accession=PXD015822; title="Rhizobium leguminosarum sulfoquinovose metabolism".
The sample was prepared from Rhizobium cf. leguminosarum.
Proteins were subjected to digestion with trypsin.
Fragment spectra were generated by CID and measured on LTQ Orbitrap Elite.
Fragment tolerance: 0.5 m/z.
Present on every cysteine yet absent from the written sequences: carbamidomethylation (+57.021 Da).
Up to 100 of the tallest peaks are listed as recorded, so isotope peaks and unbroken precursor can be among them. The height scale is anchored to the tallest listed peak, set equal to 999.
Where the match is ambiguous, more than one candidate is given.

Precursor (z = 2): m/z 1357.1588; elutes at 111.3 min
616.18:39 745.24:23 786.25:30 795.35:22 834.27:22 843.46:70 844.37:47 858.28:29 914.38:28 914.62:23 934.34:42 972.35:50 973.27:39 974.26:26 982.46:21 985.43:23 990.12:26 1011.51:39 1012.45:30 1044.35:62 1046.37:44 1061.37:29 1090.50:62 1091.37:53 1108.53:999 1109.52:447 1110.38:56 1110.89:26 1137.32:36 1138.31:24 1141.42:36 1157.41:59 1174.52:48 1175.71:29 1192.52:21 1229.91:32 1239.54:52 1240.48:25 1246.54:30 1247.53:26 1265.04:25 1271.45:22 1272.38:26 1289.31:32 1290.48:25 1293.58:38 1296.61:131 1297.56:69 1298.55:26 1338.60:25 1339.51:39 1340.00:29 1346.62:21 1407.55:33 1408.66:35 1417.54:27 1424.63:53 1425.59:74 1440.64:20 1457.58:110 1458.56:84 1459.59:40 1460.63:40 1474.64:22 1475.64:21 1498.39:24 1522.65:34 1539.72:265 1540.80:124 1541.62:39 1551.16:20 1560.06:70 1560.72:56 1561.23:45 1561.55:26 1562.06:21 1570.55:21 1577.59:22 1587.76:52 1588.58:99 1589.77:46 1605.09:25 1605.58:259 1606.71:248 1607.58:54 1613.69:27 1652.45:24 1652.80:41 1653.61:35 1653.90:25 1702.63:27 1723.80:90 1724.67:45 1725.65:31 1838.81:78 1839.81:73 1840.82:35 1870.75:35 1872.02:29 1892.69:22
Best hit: QLDEEFLDAIDQGMPPAGGLGIGVDR
ID confidence: 99%
Mass error: -1.3 ppm | Cleavages seen: 12 of 25 | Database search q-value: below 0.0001 | Precursor neutral mass: 2712.303 Da | Stretches of unproven order: Q1-L7, G18-L20, G21-R26
Peaks accounted for: 616.18 -> y6, 843.46 -> y9 +GGL, 914.38 -> y10 +A, 1011.51 -> y11 +P, 1108.53 -> y12 +P, 1239.54 -> y13 +M, 1296.61 -> y14 +G, 1424.63 -> y15 +Q, 1539.72 -> y16 +D, 1652.80 -> y17 +I, 1723.80 -> y18 +A, 1838.81 -> y19 +D, 1061.37 -> b9, 1174.52 -> b10 +I, 1417.54 -> b12 +DQ, 1474.64 -> b13 +G, 1605.58 -> b14 +M, 1702.63 -> b15 +P, 1870.75 -> b17 +PA, 1090.50 -> y12-H2O, 1522.65 -> y16-NH3, 745.24 -> b6-NH3, 858.28 -> b7-NH3, 972.35 -> b8-H2O, 1044.35 -> b9-NH3, 1157.41 -> b10-NH3, 1271.45 -> b11-H2O, 1457.58 -> b13-NH3, 1588.58 -> b14-NH3, 844.37 -> y9 iso1, 1012.45 -> y11 iso1, 1091.37 -> y12-H2O iso1, 1109.52 -> y12 iso1, 1175.71 -> b10 iso1, 1240.48 -> y13 iso1, 1297.56 -> y14 iso1, 1458.56 -> b13-NH3 iso1, 1475.64 -> b13 iso1, 1540.80 -> y16 iso1, 1589.77 -> b14-NH3 iso1, 1606.71 -> b14 iso1, 1653.61 -> y17 iso1, 1724.67 -> y18 iso1, 1839.81 -> y19 iso1